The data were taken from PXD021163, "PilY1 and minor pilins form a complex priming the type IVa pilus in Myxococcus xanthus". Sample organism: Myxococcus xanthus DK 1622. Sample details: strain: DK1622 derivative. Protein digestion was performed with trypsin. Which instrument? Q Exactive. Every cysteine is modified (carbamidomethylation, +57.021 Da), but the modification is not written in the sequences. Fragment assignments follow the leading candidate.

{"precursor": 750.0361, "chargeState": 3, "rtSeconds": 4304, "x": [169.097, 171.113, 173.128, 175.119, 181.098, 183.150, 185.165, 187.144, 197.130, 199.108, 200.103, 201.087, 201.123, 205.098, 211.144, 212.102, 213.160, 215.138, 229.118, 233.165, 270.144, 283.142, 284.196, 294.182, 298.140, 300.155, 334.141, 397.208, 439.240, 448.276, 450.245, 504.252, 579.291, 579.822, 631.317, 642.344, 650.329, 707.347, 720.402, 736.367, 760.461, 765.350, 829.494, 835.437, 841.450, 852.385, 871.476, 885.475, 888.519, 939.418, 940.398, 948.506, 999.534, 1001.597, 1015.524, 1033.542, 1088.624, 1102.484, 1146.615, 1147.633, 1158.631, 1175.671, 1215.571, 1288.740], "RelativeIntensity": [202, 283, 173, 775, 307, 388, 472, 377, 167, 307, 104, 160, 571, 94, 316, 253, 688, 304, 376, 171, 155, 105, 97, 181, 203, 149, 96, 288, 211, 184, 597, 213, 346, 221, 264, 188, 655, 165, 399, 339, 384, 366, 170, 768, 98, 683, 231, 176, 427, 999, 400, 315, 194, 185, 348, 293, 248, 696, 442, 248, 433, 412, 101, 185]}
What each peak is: 175.12 y1 | 450.25 y4 | 579.29 y5 | 650.33 y6 | 765.35 y7 | 852.39 y8 | 939.42 y9 | 1102.48 y10 | 1215.57 y11 | 707.35 y13^2 | 439.24 b3 | 736.37 b6 | 835.44 b7 | 1033.54 b9 | 1146.62 b10 | 1015.52 b9-H2O | 298.14 internal PAE | 300.16 internal AEV | 397.21 internal PAEV
Interpretation: KFYPAEVPTLYSSDAEGAFR (confident, 99%)
Modifications: none; Formula: C104H150N24O32; Calculated mass: 2247.0848 Da; Precursor mass error: +0.7 ppm; Cleavages seen: 12 of 19; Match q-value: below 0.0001; Protein match: ATPase, histidine kinase-, DNA gyrase B-, and HSP90-like domain protein (MXAN_1393, Q1DCH3); Measured neutral mass: 2247.086 Da